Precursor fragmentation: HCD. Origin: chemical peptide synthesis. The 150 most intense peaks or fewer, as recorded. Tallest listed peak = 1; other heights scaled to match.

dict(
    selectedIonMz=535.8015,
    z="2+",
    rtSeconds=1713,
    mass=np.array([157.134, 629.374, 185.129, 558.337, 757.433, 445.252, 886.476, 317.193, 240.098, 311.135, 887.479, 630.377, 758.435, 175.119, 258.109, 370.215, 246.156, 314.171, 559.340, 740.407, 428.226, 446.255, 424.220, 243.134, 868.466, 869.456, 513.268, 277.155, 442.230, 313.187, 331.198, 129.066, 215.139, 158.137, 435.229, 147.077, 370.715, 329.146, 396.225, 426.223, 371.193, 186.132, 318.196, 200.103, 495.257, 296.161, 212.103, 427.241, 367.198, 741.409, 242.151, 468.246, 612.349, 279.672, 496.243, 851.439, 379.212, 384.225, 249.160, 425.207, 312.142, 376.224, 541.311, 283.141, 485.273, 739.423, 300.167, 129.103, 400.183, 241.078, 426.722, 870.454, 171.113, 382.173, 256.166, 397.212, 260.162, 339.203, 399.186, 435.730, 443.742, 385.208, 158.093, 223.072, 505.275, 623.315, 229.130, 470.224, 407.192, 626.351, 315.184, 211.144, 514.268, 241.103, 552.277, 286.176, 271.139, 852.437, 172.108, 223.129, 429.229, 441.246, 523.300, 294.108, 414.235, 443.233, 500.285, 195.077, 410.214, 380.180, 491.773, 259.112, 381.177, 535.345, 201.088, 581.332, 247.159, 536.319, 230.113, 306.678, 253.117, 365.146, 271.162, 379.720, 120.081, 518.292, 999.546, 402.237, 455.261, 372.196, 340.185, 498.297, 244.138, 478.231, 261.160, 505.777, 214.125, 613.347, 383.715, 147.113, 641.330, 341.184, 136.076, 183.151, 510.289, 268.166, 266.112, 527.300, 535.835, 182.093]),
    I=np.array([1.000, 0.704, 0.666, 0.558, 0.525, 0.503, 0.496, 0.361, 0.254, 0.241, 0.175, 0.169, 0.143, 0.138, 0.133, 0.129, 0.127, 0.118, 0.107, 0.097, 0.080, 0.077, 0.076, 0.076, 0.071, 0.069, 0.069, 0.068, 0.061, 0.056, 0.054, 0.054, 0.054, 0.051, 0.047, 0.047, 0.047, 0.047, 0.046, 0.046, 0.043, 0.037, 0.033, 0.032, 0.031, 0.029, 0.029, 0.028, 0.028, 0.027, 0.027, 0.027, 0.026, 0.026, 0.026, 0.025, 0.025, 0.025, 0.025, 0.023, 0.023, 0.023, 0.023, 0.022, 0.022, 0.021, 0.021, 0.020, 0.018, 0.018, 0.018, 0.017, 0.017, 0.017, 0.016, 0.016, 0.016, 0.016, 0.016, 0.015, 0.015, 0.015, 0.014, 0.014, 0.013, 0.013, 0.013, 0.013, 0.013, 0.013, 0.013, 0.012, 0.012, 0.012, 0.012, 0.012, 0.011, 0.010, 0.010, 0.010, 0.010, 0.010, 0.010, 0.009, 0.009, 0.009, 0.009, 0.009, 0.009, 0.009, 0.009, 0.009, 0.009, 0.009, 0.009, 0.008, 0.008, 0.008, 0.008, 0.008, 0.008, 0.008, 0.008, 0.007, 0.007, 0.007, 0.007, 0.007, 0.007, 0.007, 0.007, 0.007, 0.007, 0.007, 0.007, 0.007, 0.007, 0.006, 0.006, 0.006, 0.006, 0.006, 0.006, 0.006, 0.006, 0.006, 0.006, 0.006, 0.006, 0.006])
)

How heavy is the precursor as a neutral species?
In daltons, 1069.588, from (m/z − 1.00728) × 2.

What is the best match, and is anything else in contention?
* ALEQALQAAR, 99%

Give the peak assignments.
175.12 y1 | 246.16 y2 | 317.19 y3 | 445.25 y4 | 558.34 y5 | 279.67 y5²⁺ | 629.37 y6 | 757.43 y7 | 886.48 y8 | 443.74 y8²⁺ | 500.29 y9²⁺ | 185.13 b2 | 314.17 b3 | 442.23 b4 | 513.27 b5 | 626.35 b6 | 158.09 y1-NH3 | 229.13 y2-NH3 | 300.17 y3-NH3 | 427.24 y4-H2O | 428.23 y4-NH3 | 541.31 y5-NH3 | 271.16 y5-NH3²⁺ | 612.35 y6-NH3 | 306.68 y6-NH3²⁺ | 740.41 y7-NH3 | 868.47 y8-H2O | 869.46 y8-NH3 | 435.23 y8-NH3²⁺ | 491.77 y9-NH3²⁺ | 296.16 b3-H2O | 424.22 b4-H2O | 425.21 b4-NH3 | 495.26 b5-H2O | 496.24 b5-NH3 | 157.13 a2 | 286.18 a3 | 414.24 a4 | 485.27 a5 | 172.11 int(QA-CO) | 200.10 int(QA) | 215.14 int(LE-CO) | 230.11 int(EQ-CO) | 240.10 int(EQ-H2O) | 242.15 int(LQ) | 243.13 int(LE) | 258.11 int(EQ) | 271.14 int(QAA) | 311.14 int(EQA-H2O) | 313.19 int(QAL) | 329.15 int(EQA) | 371.19 int(LEQ) | 384.23 int(ALQA) | 441.25 int(QALQ) | 158.14 a2 M+1 | 186.13 b2 M+1 | 241.10 int(EQ-H2O) M+1 | 244.14 int(LE) M+1 | 247.16 y2 M+1 | 259.11 int(EQ) M+1 | 318.20 y3 M+1 | 372.20 int(LEQ) M+1 | 429.23 y4-NH3 M+1 | 435.73 y8-NH3²⁺ M+1 | 443.23 b4 M+1 | 446.26 y4 M+1 | 514.27 b5 M+1 | 559.34 y5 M+1 | 613.35 y6-NH3 M+1 | 630.38 y6 M+1 | 741.41 y7-NH3 M+1 | 758.44 y7 M+1 | 870.45 y8-NH3 M+1 | 887.48 y8 M+1